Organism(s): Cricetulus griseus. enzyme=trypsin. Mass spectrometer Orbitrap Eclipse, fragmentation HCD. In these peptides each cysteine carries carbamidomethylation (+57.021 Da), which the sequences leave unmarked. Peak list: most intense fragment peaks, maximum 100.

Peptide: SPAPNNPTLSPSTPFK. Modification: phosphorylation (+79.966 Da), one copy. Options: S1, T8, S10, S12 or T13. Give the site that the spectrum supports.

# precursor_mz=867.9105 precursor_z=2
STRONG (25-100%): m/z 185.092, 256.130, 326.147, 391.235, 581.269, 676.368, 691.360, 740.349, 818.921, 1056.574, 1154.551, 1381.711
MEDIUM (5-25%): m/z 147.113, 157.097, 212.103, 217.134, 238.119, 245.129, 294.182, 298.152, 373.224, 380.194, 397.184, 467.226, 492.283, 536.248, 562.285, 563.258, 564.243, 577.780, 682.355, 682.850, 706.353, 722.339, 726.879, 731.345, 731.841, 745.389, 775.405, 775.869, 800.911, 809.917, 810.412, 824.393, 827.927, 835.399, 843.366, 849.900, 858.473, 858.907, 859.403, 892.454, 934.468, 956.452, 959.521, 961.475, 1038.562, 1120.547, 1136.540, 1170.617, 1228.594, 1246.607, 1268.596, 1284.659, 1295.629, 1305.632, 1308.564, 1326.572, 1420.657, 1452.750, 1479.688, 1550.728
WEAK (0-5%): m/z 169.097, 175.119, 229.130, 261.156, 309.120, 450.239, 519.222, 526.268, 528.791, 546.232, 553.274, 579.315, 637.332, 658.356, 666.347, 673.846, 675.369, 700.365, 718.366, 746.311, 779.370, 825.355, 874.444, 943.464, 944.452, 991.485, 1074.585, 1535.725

Site: S10. Peptide: SPAPNNPTLS(+79.97)PSTPFK. It is S10, and not T8, that fits y7+ at 843.366, b9+ at 892.454 and y8+ at 956.452. Judged by y5+ at 579.315 and y6+ at 676.368, the fit is to S10 and not to S12. The ion evidence from y4+ at 492.283, y5+ at 579.315 and y6+ at 676.368 matches a modified S10 and not a modification on T13.

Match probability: 99%
Peak assignments: 147.11 is y1+, 157.10 is a2+, 169.10 is int PA, 185.09 is b2+, 212.10 is int PN, 217.13 is int PF-CO, 238.12 is b3-H2O+, 245.13 is int PF, 256.13 is b3+, 294.18 is y2+, 326.15 is int PNN, 373.22 is y3-H2O+, 380.19 is int PAPN, 391.24 is y3+, 397.18 is int APNN, 467.23 is b5+, 492.28 is y4+, 528.79 is y10-H3PO4++, 553.27 is a6+, 562.29 is y5-NH3+, 563.26 is b6-H2O+, 564.24 is b6-NH3+, 577.78 is y10++, 579.32 is y5+, 581.27 is b6+, 637.33 is int PNNPTL, 658.36 is y6-H2O+, 676.37 is y6+, 691.36 is y13-H3PO4++, 726.88 is y14-H3PO4++, 731.35 is y13-H2O++, 731.84 is y13-NH3++, 740.35 is y13++, 745.39 is y7-H3PO4+, 775.41 is y15-H3PO4++, 775.87 is y14++, 779.37 is b8+, 818.92 is parent-H3PO4++, 824.39 is y15++, 825.36 is y7-H2O+, 843.37 is y7+, 858.47 is y8-H3PO4+, 858.91 is parent-H2O++, 859.40 is parent-NH3++, 874.44 is b9-H2O+, 892.45 is b9+, 956.45 is y8+, 959.52 is y9-H3PO4+, 961.48 is b10-H3PO4+, 1056.57 is y10-H3PO4+, 1136.54 is y10-H2O+, 1154.55 is y10+, 1170.62 is y11-H3PO4+, 1246.61 is b13-H3PO4+, 1268.60 is y11+, 1284.66 is y12-H3PO4+, 1326.57 is b13-H2O+, 1381.71 is y13-H3PO4+, 1452.75 is y14-H3PO4+, 1479.69 is y13+, 1550.73 is y14+